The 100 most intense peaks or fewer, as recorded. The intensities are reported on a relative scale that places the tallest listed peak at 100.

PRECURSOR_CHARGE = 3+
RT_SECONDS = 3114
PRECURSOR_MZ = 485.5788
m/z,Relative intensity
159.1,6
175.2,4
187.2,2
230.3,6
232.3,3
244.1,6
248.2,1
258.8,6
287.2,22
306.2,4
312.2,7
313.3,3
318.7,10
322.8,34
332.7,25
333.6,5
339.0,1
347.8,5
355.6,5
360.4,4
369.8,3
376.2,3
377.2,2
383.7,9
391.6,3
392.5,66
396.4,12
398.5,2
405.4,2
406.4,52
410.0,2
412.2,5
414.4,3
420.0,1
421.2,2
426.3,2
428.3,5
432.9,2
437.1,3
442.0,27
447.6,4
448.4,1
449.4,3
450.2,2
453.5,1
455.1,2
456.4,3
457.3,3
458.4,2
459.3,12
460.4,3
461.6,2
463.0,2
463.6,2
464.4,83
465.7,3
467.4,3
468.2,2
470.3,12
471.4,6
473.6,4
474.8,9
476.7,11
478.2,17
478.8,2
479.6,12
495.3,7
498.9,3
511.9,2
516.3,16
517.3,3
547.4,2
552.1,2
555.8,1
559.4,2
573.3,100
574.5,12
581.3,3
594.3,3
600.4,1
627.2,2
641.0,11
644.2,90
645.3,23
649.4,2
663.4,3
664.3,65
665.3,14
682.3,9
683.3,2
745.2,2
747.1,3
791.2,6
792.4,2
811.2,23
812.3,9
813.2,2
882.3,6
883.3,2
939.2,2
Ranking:
1) (+229.16)-TM(+15.99)WFAGGFHR (0.99)
Precursor mass error: +1.2 ppm
Bond coverage: 8 of 9
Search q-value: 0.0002
Taxon: Homo sapiens
Precursor neutral mass: 1453.715 Da
Residues the ladder does not order: T1-M2
Peak labels:
  159.1 Imm-W
  175.2 y(1)
  287.2 y(5)^2
  312.2 y(2)
  322.8 y(6)^2
  332.7 b(3)^2
  396.4 y(7)^2
  406.4 b(4)^2
  442.0 b(5)^2
  459.3 y(3)
  460.4 y(3) 13C
  470.3 b(6)^2
  478.2 b(2)
  479.6 prec-H2O^3
  516.3 y(4)
  517.3 y(4) 13C
  573.3 y(5)
  574.5 y(5) 13C
  641.0 b(9)^2
  644.2 y(6)
  645.3 y(6) 13C
  664.3 b(3)
  665.3 b(3) 13C
  791.2 y(7)
  792.4 y(7) 13C
  811.2 b(4)
  812.3 b(4) 13C
  882.3 b(5)
  883.3 b(5) 13C

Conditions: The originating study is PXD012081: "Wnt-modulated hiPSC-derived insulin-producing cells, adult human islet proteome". Sample origin: Homo sapiens. Sample details: run type: fraction series; material: hiPSC-derived pancreatic endocrine cells and adult pancreatic islets (mixed in TMT pool); extract: basic pH reversed-phase peptide fraction. Proteolysis: trypsin. Peptides were fragmented with CID and the spectra were recorded on Orbitrap Fusion. Low-resolution MS/MS; allow 0.5 m/z on fragment masses.